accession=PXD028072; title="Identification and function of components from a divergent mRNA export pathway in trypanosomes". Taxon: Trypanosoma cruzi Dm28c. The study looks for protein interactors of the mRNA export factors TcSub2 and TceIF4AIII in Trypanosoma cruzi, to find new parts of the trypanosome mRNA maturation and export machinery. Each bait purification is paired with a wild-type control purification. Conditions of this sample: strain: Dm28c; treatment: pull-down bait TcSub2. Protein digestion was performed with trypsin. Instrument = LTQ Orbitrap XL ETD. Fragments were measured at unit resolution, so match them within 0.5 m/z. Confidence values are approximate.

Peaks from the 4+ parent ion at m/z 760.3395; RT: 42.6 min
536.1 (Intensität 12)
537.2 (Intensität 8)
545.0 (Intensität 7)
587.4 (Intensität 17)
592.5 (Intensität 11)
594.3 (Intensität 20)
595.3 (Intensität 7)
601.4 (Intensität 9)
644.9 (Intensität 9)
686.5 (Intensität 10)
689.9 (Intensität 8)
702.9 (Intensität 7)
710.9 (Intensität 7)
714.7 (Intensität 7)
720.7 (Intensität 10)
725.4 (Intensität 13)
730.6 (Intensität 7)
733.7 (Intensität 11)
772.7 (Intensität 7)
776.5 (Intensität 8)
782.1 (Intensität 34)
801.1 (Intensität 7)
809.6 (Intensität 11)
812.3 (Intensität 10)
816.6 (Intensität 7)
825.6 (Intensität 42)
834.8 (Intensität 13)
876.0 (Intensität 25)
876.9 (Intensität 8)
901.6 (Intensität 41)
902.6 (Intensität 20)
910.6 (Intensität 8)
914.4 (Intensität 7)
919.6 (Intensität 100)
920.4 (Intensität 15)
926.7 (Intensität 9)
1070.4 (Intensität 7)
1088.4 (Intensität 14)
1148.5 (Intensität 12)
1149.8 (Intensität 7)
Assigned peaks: y6 at 594.3, y7 +M at 725.4, y8 +S at 812.3, y13++ at 710.9, y15++ +AA at 782.1, y16++ +S at 825.6, y17++ +T at 876.0, y18++ +S at 919.6, b10 at 1088.4, b11++ +I at 601.4, b12++ +S at 644.9, b24+++ at 834.8, y18-H2O++ at 910.6, b10-H2O at 1070.4, b16-H2O++ at 801.1, b22-H2O++ at 1148.5, y6 13C at 595.3
Interpretation: VYC(cam)HPASADSISTSAAQEDHVSMGGFSAR
Conf.: 0.90
Modifications: carbamidomethylation on C3 | Monoisotopic mass: 3037.3294 Da | Mass error: -0.2 ppm | Explained intensity: 57% | Protein's organism: Trypanosoma cruzi | Neutral mass: 3037.329 Da